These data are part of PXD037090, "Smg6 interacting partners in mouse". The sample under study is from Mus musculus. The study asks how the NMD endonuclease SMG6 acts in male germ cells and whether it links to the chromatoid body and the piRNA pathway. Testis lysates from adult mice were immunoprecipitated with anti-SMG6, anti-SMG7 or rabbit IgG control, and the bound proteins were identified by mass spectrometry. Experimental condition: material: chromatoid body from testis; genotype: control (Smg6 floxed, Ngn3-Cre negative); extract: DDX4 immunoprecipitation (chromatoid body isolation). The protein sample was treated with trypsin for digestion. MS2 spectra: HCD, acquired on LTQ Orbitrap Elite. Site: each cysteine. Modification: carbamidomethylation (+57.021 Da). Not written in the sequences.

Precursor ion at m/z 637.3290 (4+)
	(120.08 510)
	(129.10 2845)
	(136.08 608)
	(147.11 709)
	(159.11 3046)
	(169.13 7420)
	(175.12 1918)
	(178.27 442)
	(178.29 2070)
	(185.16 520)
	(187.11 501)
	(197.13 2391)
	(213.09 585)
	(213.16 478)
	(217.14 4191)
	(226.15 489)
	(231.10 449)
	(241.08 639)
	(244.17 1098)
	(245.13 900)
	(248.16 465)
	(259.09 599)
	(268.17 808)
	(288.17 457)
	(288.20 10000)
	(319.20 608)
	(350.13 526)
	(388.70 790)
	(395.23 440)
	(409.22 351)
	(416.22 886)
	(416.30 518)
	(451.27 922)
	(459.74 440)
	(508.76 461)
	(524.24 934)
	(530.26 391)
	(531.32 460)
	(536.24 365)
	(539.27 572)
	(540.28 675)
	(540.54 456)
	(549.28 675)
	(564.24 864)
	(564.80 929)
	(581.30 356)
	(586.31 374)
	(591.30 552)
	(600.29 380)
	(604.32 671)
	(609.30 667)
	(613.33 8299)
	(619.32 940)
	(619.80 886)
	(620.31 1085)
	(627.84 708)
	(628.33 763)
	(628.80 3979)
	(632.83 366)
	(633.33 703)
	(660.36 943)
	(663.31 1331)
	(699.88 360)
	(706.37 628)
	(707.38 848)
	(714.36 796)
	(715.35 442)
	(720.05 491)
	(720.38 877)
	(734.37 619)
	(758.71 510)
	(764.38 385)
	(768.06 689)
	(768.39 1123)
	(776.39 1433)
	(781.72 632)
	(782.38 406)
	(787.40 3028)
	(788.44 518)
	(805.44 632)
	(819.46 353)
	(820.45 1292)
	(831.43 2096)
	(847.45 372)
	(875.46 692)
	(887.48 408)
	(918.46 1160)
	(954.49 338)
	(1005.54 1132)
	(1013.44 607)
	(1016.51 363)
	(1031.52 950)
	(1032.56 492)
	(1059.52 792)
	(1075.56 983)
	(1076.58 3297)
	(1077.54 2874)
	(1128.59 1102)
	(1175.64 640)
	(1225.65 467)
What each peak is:
147.11 → y1 +K
633.33 → y5
734.37 → y6 +T
831.43 → y7 +P
416.22 → y7^2
918.46 → y8 +S
459.74 → y8^2
1128.59 → y10 +PL
564.80 → y10^2
1225.65 → y11 +P
613.33 → y11^2
409.22 → y11^3
714.36 → y13^2 +SD
768.06 → y21^3
245.13 → b2 +IM
129.10 → y1-H2O
604.32 → y11-H2O^2
217.14 → a2
632.83 → prec-H2O^4
395.23 → int PPLS
564.24 → int PEEHA
663.31 → int PEEHAV
768.39 → y21^3 isotope
First choice: IMPEEHAVLVSDPPLSPTSNREK (confidence 0.90)
Mods: none; Calculated mass: 2545.2846 Da; Error: +0.9 ppm; Explained intensity: 28%; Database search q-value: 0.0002; Protein: Actin-like protein 7B (Actl7b, Q9QY83); Residues: 143-165; Taxon: Mus musculus; Order not shown by the fragments: I1-M2, P3-V10, S11-D12, P14-L15, S19-E22